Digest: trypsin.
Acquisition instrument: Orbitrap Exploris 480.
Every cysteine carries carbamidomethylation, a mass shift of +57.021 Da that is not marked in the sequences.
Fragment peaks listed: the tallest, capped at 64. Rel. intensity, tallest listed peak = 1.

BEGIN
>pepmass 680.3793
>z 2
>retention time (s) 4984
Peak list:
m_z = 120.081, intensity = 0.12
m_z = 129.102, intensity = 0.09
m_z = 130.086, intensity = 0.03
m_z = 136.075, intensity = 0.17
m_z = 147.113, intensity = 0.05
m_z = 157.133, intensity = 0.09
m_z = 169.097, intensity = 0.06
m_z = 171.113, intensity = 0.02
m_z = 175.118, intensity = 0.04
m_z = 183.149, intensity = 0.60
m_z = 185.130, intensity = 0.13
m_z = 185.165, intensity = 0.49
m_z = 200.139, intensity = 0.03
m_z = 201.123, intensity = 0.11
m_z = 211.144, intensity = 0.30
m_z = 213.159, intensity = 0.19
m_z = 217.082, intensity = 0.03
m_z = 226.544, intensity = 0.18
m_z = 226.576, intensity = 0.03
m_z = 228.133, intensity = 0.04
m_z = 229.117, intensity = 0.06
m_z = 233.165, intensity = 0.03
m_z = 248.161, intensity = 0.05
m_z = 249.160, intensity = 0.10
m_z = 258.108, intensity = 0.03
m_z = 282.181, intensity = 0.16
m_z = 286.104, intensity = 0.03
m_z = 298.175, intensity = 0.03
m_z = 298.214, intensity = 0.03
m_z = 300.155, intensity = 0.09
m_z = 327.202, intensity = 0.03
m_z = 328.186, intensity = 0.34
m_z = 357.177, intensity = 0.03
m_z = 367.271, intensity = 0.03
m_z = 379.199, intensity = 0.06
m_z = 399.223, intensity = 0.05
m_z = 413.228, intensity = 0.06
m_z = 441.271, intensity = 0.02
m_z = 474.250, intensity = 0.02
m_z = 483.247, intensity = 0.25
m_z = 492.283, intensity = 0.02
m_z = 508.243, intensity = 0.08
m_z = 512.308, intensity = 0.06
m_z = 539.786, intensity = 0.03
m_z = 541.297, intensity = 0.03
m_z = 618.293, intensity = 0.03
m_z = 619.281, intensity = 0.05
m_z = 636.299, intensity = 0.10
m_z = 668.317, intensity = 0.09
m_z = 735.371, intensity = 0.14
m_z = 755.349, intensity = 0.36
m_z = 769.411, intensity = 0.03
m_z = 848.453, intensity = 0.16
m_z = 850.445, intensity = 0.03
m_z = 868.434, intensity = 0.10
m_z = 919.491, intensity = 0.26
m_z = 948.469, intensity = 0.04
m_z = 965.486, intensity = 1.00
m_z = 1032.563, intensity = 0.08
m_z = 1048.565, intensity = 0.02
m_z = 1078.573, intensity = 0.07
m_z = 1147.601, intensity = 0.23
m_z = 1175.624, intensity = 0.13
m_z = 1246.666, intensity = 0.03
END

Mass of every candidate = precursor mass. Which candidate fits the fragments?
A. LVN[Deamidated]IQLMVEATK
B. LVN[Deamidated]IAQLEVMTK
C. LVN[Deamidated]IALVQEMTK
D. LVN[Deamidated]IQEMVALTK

Answer: C
Count of matched b and y ions: 9 for A, 12 for B, 14 for C and 9 for D.

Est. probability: 0.99
Marked peaks: 129.102 [y1-H2O], 130.086 [y1-NH3], 147.113 [y1], 185.165 [a2], 213.159 [b2], 248.161 [y2], 298.214 [internal-IAL], 300.155 [internal-N[Deamidated]IA], 328.186 [b3], 357.177 [internal-VQE], 379.199 [y3], 399.223 [internal-VN[Deamidated]IA], 441.271 [b4], 508.243 [y4], 512.308 [b5], 618.293 [y5-H2O], 619.281 [y5-NH3], 636.299 [y5], 735.371 [y6], 848.453 [y7], 919.491 [y8], 1147.601 [y10], 1246.666 [y11]